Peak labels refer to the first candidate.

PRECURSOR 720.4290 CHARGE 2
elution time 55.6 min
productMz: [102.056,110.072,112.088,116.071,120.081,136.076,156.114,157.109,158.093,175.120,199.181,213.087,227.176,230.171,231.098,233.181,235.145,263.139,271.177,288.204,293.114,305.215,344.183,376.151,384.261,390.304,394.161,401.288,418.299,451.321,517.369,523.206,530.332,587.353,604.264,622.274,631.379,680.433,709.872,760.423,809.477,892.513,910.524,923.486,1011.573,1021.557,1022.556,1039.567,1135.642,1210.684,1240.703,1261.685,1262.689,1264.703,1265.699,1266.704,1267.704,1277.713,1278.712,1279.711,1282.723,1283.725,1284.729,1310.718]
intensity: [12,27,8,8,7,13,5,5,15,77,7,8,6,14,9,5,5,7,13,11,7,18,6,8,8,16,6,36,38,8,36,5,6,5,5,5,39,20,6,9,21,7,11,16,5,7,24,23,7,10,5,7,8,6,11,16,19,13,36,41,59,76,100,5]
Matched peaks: 175.12 is y1 +R, 288.20 is y2 +L, 401.29 is y3 +L, 530.33 is y4 +E, 631.38 is y5 +T, 760.42 is y6 +E, 923.49 is y7 +Y, 1022.56 is y8 +V, 418.30 is b1 +(+304.21)-L, 517.37 is b2 +V, 680.43 is b3 +Y, 809.48 is b4 +E, 910.52 is b5 +T, 1039.57 is b6 +E, 157.11 is y1-18, 158.09 is y1-17, 271.18 is y2-17, 384.26 is y3-17, 892.51 is b5-18, 1021.56 is b6-18, 390.30 is a1, 1011.57 is a6, 199.18 is int. LL-28, 213.09 is int. ET-18, 227.18 is int. LL, 231.10 is int. ET, 235.15 is int. VY-28, 263.14 is int. VY, 293.11 is int. YE, 344.18 is int. TEL, 376.15 is int. YET-18, 394.16 is int. YET, 523.21 is int. YETE, 102.06 is Imm-E, 112.09 is Imm-R-17, 136.08 is Imm-Y, 305.22 is intact tag
Matches:
1. (+304.21)-LVYETELLR | secure
Mods: a TMTpro tag on the N-terminus
Theoretical neutral mass: 1438.8356 Da
Precursor mass error: +5.4 ppm
Explained intensity: 53%
Backbone bonds with an ion: 8 of 8
Organism: Mus musculus
Neutral mass: 1438.843 Da

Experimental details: Derived from Mus musculus. Sample conditions: run type: fraction series; material: liver; fraction: 40. Digestion protease: trypsin. Run on Orbitrap Exploris 480, fragmented with HCD.